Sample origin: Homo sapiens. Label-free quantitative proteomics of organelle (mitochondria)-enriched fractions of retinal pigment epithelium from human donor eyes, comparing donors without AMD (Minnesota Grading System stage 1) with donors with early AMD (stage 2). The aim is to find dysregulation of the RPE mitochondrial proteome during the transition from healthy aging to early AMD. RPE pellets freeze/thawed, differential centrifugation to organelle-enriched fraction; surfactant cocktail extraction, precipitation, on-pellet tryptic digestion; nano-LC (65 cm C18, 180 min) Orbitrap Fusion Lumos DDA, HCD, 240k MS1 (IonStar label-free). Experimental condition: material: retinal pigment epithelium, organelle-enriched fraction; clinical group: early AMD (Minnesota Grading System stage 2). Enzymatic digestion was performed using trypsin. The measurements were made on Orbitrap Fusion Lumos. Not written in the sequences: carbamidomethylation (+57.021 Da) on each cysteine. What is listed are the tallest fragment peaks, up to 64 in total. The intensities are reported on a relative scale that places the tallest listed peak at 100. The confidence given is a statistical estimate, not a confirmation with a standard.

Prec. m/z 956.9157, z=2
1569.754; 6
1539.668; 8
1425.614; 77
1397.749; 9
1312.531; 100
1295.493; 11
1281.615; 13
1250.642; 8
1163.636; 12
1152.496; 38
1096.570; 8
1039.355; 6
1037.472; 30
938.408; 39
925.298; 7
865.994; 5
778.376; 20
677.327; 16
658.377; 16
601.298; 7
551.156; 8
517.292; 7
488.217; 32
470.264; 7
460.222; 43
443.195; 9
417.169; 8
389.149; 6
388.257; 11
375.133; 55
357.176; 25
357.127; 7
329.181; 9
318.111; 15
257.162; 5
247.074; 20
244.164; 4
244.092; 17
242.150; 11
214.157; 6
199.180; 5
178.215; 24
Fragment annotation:
388.26: y3
517.29: y4
677.33: y5
778.38: y6
938.41: y7
1037.47: y8
1152.50: y9
1312.53: y10
1425.61: y11
247.07: b2
318.11: b3
375.13: b4
488.22: b5
601.30: b6
257.16: y2-H2O
1295.49: y10-NH3
460.22: a5
214.16: int. LQ-CO
242.15: int. LQ
244.09: int. DAG
357.18: int. DAGI
389.15: int. ICD
551.16: int. CTCE
Ranked matches: {"MDAGIICDVCTCELQK": "99%"}
Mods: only the fixed ones
Chemical formula: C76H129N21O28S4
Error: -1.6 ppm
Share of listed intensity explained: 78%
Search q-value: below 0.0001
Source protein: Integrin beta-4 (ITGB4, P16144)
Species: Homo sapiens
Order taken from the database: M1-D2, L14-K16